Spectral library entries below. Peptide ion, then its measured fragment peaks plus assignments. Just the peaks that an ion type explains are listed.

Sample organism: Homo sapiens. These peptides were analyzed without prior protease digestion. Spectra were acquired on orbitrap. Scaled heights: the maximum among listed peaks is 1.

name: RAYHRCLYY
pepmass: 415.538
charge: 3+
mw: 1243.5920
mz: [136.076,182.082,211.119,228.146,264.639,363.215,391.210,442.223,500.277,528.268,667.344,684.370,759.384,770.351,787.380,872.469,883.440,900.469,1035.533,1063.528]
intensity: [0.976,0.177,0.013,0.023,0.011,0.024,0.046,0.023,0.010,0.041,0.116,0.303,0.419,0.183,0.549,1.000,0.015,0.186,0.712,0.038]
assignment: ["imm(Y)","y(1)","b(2)-17","b(2)","b(4)^2+","a(3)","b(3)","b(7)-17^2+","a(4)","b(4)","b(5)-17","b(5)","a(6)","b(6)-17","b(6)","a(7)","b(7)-17","b(7)","a(8)","b(8)"]
How sure: confident